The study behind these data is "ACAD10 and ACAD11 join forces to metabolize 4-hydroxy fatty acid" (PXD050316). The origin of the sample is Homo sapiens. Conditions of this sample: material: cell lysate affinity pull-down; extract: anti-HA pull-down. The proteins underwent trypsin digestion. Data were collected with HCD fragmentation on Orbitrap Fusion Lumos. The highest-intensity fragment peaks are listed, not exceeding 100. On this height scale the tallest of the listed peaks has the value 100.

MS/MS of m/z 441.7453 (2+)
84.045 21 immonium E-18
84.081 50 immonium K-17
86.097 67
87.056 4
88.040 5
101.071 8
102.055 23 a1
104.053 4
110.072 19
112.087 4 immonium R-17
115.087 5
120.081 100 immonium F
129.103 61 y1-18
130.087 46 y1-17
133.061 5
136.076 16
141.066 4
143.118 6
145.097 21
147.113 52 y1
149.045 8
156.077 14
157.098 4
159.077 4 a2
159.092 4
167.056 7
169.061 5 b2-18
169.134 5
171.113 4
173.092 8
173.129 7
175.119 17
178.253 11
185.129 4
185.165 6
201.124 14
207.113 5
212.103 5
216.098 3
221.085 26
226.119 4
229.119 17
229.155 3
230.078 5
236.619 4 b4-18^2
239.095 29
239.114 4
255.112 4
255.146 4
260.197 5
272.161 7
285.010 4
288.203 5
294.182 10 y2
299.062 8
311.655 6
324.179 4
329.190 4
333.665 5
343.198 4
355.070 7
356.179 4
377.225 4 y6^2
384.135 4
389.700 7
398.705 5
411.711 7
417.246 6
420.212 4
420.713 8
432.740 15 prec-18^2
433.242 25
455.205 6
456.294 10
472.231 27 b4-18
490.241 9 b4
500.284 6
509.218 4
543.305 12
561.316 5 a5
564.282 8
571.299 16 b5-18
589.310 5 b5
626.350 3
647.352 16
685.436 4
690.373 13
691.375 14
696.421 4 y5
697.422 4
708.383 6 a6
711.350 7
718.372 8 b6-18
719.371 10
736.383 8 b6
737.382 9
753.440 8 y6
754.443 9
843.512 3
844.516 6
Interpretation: EGFRVFK
Chance of being right: 95%
Close rivals: none in contention
Modified residues: none
Molecular formula: C42H63N11O10
Calculated monoisotopic mass: 881.4759 Da
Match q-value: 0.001
Protein match: Acyl-CoA dehydrogenase family member 10 (ACAD10, Q6JQN1)
Residues: 600-606
Organism: Homo sapiens
Neutral mass: 881.476 Da
Residues the ladder does not order: F3-R4